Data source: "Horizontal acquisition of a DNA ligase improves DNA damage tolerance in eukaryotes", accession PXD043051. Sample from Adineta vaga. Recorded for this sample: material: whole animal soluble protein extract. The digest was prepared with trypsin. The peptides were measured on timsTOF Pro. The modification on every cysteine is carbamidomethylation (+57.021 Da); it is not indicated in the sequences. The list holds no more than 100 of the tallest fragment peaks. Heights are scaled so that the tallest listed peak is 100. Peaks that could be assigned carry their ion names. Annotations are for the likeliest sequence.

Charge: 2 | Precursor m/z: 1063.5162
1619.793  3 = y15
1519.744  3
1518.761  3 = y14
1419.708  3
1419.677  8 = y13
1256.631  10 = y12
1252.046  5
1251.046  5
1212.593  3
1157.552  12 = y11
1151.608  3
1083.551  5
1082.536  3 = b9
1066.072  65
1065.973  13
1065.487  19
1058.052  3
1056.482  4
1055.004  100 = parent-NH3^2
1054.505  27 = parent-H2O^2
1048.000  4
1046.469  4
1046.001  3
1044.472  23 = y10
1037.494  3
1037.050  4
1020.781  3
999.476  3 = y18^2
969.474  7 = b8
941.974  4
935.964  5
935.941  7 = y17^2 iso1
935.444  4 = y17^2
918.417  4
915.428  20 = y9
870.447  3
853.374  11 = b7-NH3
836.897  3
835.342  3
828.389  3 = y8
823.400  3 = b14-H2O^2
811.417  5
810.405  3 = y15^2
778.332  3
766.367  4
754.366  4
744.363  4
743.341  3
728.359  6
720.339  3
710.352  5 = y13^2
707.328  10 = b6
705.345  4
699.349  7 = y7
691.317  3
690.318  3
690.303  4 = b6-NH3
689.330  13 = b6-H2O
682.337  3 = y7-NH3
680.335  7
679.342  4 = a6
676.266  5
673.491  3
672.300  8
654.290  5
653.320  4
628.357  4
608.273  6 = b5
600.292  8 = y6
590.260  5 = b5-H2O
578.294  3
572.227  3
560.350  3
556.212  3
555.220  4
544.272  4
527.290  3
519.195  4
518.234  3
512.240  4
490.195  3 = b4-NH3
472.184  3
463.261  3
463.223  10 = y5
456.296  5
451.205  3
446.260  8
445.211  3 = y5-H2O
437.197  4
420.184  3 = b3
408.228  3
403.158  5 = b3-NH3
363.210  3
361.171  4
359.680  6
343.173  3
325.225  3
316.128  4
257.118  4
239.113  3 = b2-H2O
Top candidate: QQYSTVYVLESEVHSSGGR, probability 0.99
Modifications: none
Elemental formula: C91H140N26O33
Calculated mass: 2125.0076 Da
Matched intensity: 50%
Cleavages seen: 14 of 18
Precursor neutral mass: 2125.018 Da
Residues whose order the peaks leave open: S15-R19